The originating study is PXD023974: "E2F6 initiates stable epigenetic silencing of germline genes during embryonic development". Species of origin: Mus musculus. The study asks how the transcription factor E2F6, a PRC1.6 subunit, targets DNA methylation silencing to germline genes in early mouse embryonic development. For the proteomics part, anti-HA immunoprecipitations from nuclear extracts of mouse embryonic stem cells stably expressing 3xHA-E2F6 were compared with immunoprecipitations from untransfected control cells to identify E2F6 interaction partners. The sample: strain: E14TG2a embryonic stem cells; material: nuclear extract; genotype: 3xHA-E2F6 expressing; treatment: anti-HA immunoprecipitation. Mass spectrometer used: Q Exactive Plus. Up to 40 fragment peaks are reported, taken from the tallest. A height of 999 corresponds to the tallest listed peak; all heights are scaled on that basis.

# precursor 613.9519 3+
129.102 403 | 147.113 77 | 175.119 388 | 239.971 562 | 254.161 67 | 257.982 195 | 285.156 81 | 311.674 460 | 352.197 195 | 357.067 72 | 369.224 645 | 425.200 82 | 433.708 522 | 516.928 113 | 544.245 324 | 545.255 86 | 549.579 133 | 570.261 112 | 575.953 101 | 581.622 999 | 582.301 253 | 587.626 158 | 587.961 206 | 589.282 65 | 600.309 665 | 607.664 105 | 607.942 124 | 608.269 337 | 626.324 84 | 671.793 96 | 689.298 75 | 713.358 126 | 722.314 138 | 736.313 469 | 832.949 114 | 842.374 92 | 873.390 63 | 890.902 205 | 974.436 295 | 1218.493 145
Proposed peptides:
1. RPRPDEDTC(cam)SQEPPR - confident, 99%
Modified residues: carbamidomethylation on C9
Mass error: +0.5 ppm
Matched intensity: 44%
Bonds covered: 10 of 14
Protein: AF4/FMR2 family member 1 (Aff1, O88573)
Residues: 890-904
Taxon: Mus musculus
Annotation:
129.102 403 (none) | 147.113 77 (none) | 175.119 388 (y1) | 239.971 562 (none) | 254.161 67 (b2) | 257.982 195 (none) | 285.156 81 (none) | 311.674 460 (b5^2) | 352.197 195 (y3-17) | 357.067 72 (none) | 369.224 645 (y3) | 425.200 82 (none) | 433.708 522 (b7^2) | 516.928 113 (none) | 544.245 324 (none) | 545.255 86 (none) | 549.579 133 (none) | 570.261 112 (none) | 575.953 101 (none) | 581.622 999 (none) | 582.301 253 (none) | 587.626 158 (none) | 587.961 206 (none) | 589.282 65 (none) | 600.309 665 (none) | 607.664 105 (none) | 607.942 124 (precursor-18^3) | 608.269 337 (precursor-17^3) | 626.324 84 (y5) | 671.793 96 (b11^2) | 689.298 75 (none) | 713.358 126 (y6) | 722.314 138 (none) | 736.313 469 (b12^2) | 832.949 114 (none) | 842.374 92 (y14^2) | 873.390 63 (y7) | 890.902 205 (none) | 974.436 295 (y8) | 1218.493 145 (y10)